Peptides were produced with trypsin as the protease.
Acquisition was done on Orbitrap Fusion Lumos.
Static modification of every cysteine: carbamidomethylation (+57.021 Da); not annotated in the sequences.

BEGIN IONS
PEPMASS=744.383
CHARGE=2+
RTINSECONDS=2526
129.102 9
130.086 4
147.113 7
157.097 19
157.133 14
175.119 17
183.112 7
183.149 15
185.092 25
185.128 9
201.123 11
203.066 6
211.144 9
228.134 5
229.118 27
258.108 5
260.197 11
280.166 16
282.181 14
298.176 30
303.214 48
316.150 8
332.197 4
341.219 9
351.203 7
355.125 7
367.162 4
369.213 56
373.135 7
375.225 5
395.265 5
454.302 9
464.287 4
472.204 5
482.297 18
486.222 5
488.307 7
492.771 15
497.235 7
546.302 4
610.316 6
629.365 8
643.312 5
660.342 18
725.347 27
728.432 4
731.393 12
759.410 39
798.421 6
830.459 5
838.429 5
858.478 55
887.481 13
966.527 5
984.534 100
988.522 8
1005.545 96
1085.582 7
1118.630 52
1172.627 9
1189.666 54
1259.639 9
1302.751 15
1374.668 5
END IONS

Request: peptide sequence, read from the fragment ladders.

Precursor neutral mass is 1486.751 Da (m/z 744.383, charge state 2+).

y series, C-terminal end first, starting from the mass of water plus a proton (19.018):
y1 147.113: +128.095 = K
y2 260.197: +113.084 = L/I
y3 375.225: +115.028 = D
y4 488.307: +113.082 = L/I
y6 731.393: +243.086 = maybe D + Q, or E + N, or G + W; order not shown
y7 830.459: +99.066 = V
y8 887.481: +57.022 = G
y9 984.534: +97.053 = P
y10 1085.582: +101.048 = T
y12 1259.639: +174.057 = a mass that would fit S + S
y13 1374.668: +115.029 = D
Subtract the last y ion from the whole peptide (MH+): 113.09 = L/I

b series, N-terminal end first, starting from the mass of a proton (1.007):
b2 229.118: +228.111 = maybe D + L/I, or E + V, or M + P; order not shown
b3 316.150: +87.032 = S

The complement of y 1085.582 lies 87.03 from b 316.150: S

From these steps alone: LDSSTPGV[243.086 Da]LDLK. Any L could be I.

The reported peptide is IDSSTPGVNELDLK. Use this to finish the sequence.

NE accounts for the 243.086 gap (calc. 243.086).
The peptide's calculated mass is 1486.752 Da.

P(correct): 99%
Assigned peaks: 129.102 (y1-18), 130.086 (y1-17), 147.113 (y1), 201.123 (a2), 229.118 (b2), 260.197 (y2), 316.150 (b3), 375.225 (y3), 472.204 (internal NELD), 486.222 (b5-18), 488.307 (y4), 492.771 (y9^2), 497.235 (internal PGVNE), 610.316 (internal PGVNEL), 731.393 (y6), 830.459 (y7), 887.481 (y8), 966.527 (y9-18), 984.534 (y9), 1085.582 (y10), 1259.639 (y12), 1374.668 (y13)